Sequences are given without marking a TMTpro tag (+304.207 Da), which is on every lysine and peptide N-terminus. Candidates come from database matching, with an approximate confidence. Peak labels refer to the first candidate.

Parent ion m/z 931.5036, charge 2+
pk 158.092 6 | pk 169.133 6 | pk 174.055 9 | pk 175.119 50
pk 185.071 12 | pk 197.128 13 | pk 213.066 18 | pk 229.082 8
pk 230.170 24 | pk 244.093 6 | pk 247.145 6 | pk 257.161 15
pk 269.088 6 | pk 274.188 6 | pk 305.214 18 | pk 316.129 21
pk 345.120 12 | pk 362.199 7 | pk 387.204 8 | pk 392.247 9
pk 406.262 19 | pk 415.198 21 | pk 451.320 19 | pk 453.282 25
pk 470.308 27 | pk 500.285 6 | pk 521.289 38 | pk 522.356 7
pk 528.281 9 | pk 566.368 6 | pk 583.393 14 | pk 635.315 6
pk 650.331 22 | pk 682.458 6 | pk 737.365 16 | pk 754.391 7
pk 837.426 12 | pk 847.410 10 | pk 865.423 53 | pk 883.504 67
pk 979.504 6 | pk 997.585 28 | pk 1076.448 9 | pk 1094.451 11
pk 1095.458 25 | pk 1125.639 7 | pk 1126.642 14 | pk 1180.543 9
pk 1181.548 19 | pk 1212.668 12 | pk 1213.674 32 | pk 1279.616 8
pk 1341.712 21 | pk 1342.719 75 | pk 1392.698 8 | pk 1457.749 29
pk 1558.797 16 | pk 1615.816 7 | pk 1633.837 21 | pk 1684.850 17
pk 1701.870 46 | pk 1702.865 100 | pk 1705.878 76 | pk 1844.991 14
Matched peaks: 158.09 is y1-NH3, 175.12 is y1, 257.16 is y2-NH3, 274.19 is y2, 305.21 is cleaved tag, 406.26 is b1, 415.20 is int PW(+31.99)V, 453.28 is y4-NH3, 470.31 is y4, 521.29 is b2, 528.28 is int PW(+31.99)VL, 566.37 is y5-NH3, 583.39 is y5, 650.33 is b3, 682.46 is y6, 737.37 is b4, 837.43 is a5, 847.41 is b5-H2O, 865.42 is b5, 883.50 is y7-NH3, 997.59 is y8, 1125.64 is y9, 1180.54 is b7, 1212.67 is y10, 1279.62 is b8, 1341.71 is y11, 1392.70 is b9
Suggested sequence: TDESQPW(+31.99)VLPVVR
Confidence in the match: strong
Mods: dioxidation on W7
Chemical formula: C77[13C]7H133N19[15N]2O26
Monoisotopic mass: 1860.9906 Da
Error: +1.1 ppm
Matched intensity: 42%
Taxon: Mus musculus
Residues the ladder does not order: P6-W7, P10-V11

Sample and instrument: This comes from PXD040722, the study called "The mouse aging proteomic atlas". The sample was taken from Mus musculus. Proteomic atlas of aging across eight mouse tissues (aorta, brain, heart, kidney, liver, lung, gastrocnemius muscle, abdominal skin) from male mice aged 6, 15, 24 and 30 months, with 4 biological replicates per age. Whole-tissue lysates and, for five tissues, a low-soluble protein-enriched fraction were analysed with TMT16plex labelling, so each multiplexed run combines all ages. Sample conditions: strain: C57BL/6J; genotype: wild type; mixed in run: ages 6, 15, 24 and 30 months. Cleavage enzyme: trypsin. Mass spectrometer used: Orbitrap Fusion Lumos.